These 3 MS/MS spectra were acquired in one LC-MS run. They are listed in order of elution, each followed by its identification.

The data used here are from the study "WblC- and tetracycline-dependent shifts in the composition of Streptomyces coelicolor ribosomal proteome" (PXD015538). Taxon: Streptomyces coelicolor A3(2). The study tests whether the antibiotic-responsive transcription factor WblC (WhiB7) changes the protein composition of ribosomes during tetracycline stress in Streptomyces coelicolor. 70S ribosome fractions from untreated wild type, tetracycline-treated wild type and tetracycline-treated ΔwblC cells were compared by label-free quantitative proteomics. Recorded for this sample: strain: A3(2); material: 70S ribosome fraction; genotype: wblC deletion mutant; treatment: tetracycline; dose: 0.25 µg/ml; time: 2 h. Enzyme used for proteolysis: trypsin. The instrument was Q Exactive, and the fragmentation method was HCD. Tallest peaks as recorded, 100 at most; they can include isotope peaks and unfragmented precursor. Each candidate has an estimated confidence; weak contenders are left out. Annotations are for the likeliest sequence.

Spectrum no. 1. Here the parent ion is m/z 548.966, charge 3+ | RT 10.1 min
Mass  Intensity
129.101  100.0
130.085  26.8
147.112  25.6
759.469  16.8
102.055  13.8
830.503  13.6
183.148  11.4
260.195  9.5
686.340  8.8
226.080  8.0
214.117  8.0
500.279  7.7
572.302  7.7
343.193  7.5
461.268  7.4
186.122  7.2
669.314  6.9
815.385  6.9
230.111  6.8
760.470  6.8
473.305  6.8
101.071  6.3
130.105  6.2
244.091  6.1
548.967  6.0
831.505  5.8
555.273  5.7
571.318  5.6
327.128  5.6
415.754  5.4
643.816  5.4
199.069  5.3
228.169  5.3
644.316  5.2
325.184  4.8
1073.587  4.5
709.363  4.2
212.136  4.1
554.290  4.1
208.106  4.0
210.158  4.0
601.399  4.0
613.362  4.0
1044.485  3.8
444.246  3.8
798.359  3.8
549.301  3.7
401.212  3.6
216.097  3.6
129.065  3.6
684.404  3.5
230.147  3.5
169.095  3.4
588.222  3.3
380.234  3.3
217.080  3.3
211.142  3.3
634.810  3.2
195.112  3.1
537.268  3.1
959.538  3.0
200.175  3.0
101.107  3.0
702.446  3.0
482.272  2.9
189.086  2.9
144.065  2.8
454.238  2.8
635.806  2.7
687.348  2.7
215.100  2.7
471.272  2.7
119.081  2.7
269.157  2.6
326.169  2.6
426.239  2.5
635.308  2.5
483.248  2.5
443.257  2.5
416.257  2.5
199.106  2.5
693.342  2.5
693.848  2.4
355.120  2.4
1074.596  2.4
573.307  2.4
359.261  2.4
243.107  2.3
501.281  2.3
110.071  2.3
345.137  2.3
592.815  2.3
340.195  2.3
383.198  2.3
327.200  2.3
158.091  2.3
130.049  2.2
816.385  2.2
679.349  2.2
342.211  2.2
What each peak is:
mz,ion
147.112,y1+
260.195,y2+
359.261,y3+
473.305,y4+
601.399,y5+
702.446,y6+
759.469,y7+
380.234,y7++
830.503,y8+
415.754,y8++
959.538,y9+
1073.587,y10+
709.363,y13++
228.169,b2+
343.193,b3+
444.246,b4+
572.302,b5+
686.340,b6+
815.385,b7+
1044.485,b10+
643.816,b12++
693.342,b13++
129.101,y1-H2O+
130.085,y1-NH3+
471.272,y9-H2O++
592.815,y11-NH3++
210.158,b2-H2O+
211.142,b2-NH3+
325.184,b3-H2O+
326.169,b3-NH3+
554.290,b5-H2O+
555.273,b5-NH3+
669.314,b6-NH3+
798.359,b7-NH3+
634.810,b12-H2O++
101.107,a1+
200.175,a2+
548.967,parent+++
129.065,int AG
186.122,int NV-CO
189.086,int DT-CO
199.069,int DT-H2O
212.136,int TK-H2O
214.117,int NV
215.100,int VD
216.097,int NE-CO
217.080,int DT
226.080,int NE-H2O
230.111,int TQ
230.147,int TK
243.107,int QN
244.091,int NE
327.128,int DTQ-H2O
327.200,int NVI
342.211,int KNV
345.137,int DTQ
401.212,int GTKN
443.257,int TKNV
101.071,imm. Q
102.055,imm. E
130.105,y1-H2O+ isotope
416.257,y8++ isotope
549.301,parent+++ isotope
573.307,b5+ isotope
635.308,b12-H2O++ isotope
635.806,b12-H2O++ 2nd isotope
644.316,b12++ isotope
687.348,b6+ isotope
693.848,b13++ isotope
760.470,y7+ isotope
816.385,b7+ isotope
831.505,y8+ isotope
1074.596,y10+ isotope
Peptide matches:
1) KVDTQNEAGTKNVIK, 0.99
Measured neutral mass: 1643.876 Da

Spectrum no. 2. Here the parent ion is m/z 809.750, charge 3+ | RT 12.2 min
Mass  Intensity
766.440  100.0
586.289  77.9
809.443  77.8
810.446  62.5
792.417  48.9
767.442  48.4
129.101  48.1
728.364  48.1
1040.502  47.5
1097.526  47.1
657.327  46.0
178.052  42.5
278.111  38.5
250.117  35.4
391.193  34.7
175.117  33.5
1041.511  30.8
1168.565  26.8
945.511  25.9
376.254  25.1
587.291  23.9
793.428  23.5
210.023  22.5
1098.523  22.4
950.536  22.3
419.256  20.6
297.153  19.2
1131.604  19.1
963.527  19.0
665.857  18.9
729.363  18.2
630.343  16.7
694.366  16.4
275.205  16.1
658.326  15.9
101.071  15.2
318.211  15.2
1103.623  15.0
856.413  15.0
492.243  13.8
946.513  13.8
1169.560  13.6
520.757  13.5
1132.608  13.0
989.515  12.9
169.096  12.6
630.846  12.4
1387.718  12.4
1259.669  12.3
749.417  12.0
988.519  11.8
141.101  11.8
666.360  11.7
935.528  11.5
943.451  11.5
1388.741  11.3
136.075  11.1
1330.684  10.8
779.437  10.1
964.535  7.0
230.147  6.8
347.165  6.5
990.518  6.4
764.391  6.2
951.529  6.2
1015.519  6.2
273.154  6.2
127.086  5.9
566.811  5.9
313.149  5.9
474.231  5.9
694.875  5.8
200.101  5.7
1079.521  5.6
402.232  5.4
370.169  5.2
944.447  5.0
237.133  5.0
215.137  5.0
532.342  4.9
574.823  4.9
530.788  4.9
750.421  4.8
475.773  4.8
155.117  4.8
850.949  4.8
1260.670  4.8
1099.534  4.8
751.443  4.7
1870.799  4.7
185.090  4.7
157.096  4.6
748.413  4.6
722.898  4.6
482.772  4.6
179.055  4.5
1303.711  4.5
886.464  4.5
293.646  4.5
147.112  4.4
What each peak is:
mz,ion
175.117,y1+
347.165,y3+
586.289,y6+
293.646,y6++
657.327,y7+
728.364,y8+
856.413,y9+
943.451,y10+
1040.502,y11+
520.757,y11++
1097.526,y12+
1168.565,y13+
779.437,b8+
963.527,b10+
530.788,b11++
1131.604,b12+
1259.669,b13+
630.343,b13++
665.857,b14++
1387.718,b15+
694.366,b15++
1079.521,y12-H2O+
127.086,b3-H2O++
945.511,b10-H2O+
935.528,a10+
1103.623,a12+
200.101,int AAG
297.153,int PAQ
313.149,int PSQ
370.169,int GPSQ
101.071,imm. Q
587.291,y6+ isotope
630.846,b13++ isotope
658.326,y7+ isotope
666.360,b14++ isotope
729.363,y8+ isotope
944.447,y10+ isotope
946.513,b10-H2O+ isotope
964.535,b10+ isotope
1041.511,y11+ isotope
1098.523,y12+ isotope
1099.534,y12+ 2nd isotope
1132.608,b12+ isotope
1169.560,y13+ isotope
1260.670,b13+ isotope
Peptide matches:
1) KAAPRPSAPSPAQAGPSQAAPAAGDR, 0.99
Measured neutral mass: 2426.228 Da

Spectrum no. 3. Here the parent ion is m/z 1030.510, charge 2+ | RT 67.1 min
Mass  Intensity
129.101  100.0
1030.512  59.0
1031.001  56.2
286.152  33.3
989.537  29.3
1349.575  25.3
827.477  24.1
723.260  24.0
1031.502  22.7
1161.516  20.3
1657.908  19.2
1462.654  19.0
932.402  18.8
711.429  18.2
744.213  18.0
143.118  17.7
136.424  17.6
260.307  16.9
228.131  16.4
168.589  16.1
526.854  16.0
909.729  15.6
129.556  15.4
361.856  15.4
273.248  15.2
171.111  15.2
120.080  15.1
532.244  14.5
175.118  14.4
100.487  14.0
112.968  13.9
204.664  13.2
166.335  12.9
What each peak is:
mz,ion
175.118,y1+
532.244,y4+
932.402,y7+
1161.516,y9+
1349.575,y11+
1462.654,y12+
171.111,b2+
711.429,b7+
143.118,a2+
1030.512,parent++
Peptide matches:
1) GILGEKLGMTQVWDENNR, 0.90
Measured neutral mass: 2059.005 Da